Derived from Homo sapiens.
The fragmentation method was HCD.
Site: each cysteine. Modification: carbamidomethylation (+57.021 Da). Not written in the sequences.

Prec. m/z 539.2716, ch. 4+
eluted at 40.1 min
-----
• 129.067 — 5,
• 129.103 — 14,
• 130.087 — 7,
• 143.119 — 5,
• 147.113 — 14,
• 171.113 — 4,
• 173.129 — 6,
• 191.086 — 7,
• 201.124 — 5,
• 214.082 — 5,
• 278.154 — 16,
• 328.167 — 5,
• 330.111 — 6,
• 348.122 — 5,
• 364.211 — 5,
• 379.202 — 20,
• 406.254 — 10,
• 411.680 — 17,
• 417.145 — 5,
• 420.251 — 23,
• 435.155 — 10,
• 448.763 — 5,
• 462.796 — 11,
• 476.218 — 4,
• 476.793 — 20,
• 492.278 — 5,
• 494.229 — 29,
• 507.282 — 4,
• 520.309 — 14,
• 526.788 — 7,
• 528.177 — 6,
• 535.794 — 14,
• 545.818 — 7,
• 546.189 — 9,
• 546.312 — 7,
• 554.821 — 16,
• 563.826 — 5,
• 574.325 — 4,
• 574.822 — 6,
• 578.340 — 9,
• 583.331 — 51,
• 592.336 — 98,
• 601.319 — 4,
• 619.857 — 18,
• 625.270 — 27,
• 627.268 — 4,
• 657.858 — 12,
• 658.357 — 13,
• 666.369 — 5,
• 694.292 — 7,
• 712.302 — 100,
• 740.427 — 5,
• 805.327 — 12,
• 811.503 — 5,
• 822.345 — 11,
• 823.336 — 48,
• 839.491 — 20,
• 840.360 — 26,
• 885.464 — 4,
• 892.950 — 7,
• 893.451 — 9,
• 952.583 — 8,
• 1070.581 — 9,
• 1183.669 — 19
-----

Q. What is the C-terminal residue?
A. Residue: lysine (K).

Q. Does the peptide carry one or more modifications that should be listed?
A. Yes, this peptide has acetylation on the N-terminus.

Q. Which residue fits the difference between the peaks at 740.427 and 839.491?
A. Measured gap 99.064 versus residue mass 99.068: a match to valine (V).

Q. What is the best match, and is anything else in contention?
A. [Acetyl]-KKGRPMVISSGMQSMDTMK
Match probability: 0.99

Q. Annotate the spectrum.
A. 129.103 (y1-H2O) | 130.087 (y1-NH3) | 143.119 (a1) | 147.113 (y1) | 171.113 (b1) | 173.129 (internal IS-CO) | 201.124 (internal IS) | 278.154 (y2) | 328.167 (internal PMV) | 330.111 (internal MDT-H2O) | 348.122 (internal MDT) | 379.202 (y3) | 411.680 (y7-H2O^2) | 420.251 (b7^2) | 435.155 (internal SMDT) | 476.218 (y4-H2O) | 476.793 (b8^2) | 494.229 (y4) | 520.309 (b9^2) | 554.821 (b10-H2O^2) | 563.826 (b10^2) | 583.331 (b11-H2O^2) | 592.336 (b11^2) | 625.270 (y5) | 657.858 (b12^2) | 658.357 (b12^2+i) | 694.292 (y6-H2O) | 712.302 (y6) | 740.427 (b6) | 811.503 (a7) | 822.345 (y7-H2O) | 823.336 (y7-NH3) | 839.491 (b7) | 840.360 (y7) | 952.583 (b8) | 1183.669 (b11)

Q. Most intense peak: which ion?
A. Peak at m/z 712.302, assigned y6: the last 6 residues (SMDTMK), charge 1+.

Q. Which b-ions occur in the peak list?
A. b1, b6, b7, b8, b9, b10, b11 and b12.

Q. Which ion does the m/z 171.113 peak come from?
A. The ion observed at m/z 171.113 is b1. It represents the first residue (K), charge 1+.

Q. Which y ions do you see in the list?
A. y1, y2, y3, y4, y5, y6 and y7.